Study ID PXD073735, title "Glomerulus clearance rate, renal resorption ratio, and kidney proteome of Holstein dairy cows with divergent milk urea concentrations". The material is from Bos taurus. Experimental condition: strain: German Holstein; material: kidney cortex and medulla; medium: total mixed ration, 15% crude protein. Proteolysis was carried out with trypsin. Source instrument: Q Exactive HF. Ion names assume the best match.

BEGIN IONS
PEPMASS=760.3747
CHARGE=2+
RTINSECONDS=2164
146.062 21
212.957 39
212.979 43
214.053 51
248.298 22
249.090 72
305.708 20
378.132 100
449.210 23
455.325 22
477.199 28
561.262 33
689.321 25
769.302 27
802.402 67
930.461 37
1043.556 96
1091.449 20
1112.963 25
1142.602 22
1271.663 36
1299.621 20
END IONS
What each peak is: y5 = 561.262, y6 = 689.321, y7 = 802.402, y8 = 930.461, y9 = 1043.556, y10 = 1142.602, y11 = 1271.663, b2 = 249.090, b3 = 378.132, b4 = 477.199
Match: TM(ox)EVLQLQDQGNK 99%
Molecular formula: C62H106N18O24S; Error: +0.0 ppm; Intensity explained: 61%; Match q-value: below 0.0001; From protein: Large ribosomal subunit protein mL48 (MRPL48, Q2YDI5); Residues: 131-143; Protein's organism: Bos taurus; Measured neutral mass: 1518.735 Da; Residues whose order the peaks leave open: T1-M2, D9-K13